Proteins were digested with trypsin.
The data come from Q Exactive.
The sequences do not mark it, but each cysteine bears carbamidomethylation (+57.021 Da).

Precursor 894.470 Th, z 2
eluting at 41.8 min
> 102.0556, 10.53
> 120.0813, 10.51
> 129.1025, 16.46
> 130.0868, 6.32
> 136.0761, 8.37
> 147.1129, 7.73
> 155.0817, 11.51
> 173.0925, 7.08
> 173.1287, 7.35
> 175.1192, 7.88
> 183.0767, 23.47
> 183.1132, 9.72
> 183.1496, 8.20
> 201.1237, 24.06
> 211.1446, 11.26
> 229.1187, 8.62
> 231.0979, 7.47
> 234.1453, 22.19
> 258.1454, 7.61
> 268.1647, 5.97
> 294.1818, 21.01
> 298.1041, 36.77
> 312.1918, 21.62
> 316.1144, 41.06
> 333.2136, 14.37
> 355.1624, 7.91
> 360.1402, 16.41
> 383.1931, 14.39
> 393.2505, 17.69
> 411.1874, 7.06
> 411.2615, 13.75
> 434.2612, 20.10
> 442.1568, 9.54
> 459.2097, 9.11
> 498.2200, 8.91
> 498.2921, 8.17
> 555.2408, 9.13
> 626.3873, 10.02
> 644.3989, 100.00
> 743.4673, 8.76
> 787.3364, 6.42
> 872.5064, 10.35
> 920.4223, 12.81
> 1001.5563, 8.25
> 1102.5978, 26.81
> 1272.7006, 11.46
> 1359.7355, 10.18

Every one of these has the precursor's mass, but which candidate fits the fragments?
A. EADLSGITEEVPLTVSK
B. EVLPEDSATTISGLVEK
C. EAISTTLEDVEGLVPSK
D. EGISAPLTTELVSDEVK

Option A. Matched b and y ions stand at 12 for A, 2 for B, 2 for C and 1 for D.

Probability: 0.99
Peaks accounted for: 102.06 (a1+); 129.10 (y1-H2O+); 130.09 (y1-NH3+); 147.11 (y1+); 173.09 (a2+); 173.13 (int(LS-CO)); 183.08 (b2-H2O+); 183.11 (int(LS-H2O)); 183.15 (int(PL-CO)); 201.12 (int(LS)); 211.14 (int(PL)); 229.12 (int(DL)); 231.10 (int(TE)); 234.15 (y2+); 258.15 (int(LSG)); 294.18 (int(PLT-H2O)); 298.10 (b3-H2O+); 312.19 (int(PLT)); 316.11 (b3+); 333.21 (y3+); 360.14 (int(TEE)); 411.19 (b4-H2O+); 411.26 (int(VPLT)); 434.26 (y4+); 459.21 (int(TEEV)); 498.22 (b5-H2O+); 498.29 (int(PLTVS)); 555.24 (b6-H2O+); 626.39 (y6-H2O+); 644.40 (y6+); 743.47 (y7+); 872.51 (y8+); 1001.56 (y9+); 1102.60 (y10+); 1272.70 (y12+); 1359.74 (y13+)